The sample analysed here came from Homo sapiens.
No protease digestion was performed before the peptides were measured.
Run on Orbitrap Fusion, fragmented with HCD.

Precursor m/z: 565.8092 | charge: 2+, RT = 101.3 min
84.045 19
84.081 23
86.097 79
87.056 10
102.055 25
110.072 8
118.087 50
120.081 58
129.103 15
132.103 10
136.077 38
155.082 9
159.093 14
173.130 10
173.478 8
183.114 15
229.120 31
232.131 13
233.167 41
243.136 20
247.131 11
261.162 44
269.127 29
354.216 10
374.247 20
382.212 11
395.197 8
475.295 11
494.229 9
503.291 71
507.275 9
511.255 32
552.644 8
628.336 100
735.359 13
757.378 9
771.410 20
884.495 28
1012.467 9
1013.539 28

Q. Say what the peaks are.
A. y1 118.087 | y2 247.131 | y6 628.336 | y7 757.378 | b2 261.162 | b3 374.247 | b4 503.291 | b7 771.410 | b8 884.495 | b9 1013.539 | y2-H2O 229.120 | a2 233.167 | a4 475.295 | PG internal 155.082 | LE internal 243.136 | PGN internal 269.127 | PGNL internal 382.212 | PGNLE internal 511.255 | immonium E-H2O 84.045 | immonium L/I 86.097 | immonium N 87.056 | immonium E 102.055 | immonium F 120.081

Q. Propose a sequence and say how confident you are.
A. FLLEPGNLEV
P(correct): 0.99
Could also be: nothing close